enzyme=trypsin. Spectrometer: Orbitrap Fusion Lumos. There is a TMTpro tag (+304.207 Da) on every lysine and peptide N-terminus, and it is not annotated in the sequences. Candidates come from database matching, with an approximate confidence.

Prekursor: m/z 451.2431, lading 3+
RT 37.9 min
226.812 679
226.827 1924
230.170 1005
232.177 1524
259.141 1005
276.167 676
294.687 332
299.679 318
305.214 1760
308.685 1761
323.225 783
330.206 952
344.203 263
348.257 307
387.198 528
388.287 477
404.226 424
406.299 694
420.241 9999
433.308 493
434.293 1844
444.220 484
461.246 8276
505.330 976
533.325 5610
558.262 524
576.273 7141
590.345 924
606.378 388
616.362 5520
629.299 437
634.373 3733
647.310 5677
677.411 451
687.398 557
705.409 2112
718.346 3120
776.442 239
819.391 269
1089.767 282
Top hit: DLTAADGQTR
Confidence in the match: 0.99
Mods: only the fixed ones
Formula: C49[13C]7H95N15[15N]2O21
Share of listed intensity explained: 80%
Bond coverage: 8 of 9
Stretches of unproven order: T9-R10
Explained peaks: 276.17 [y2], 404.23 [y3], 461.25 [y4], 576.27 [y5], 647.31 [y6], 718.35 [y7], 819.39 [y8], 420.24 [b1], 533.33 [b2], 634.37 [b3], 705.41 [b4], 776.44 [b5], 259.14 [y2-NH3], 387.20 [y3-NH3], 444.22 [y4-NH3], 558.26 [y5-H2O], 629.30 [y6-H2O], 616.36 [b3-H2O], 687.40 [b4-H2O], 505.33 [a2], 606.38 [a3], 677.41 [a4], 305.21 [intact tag]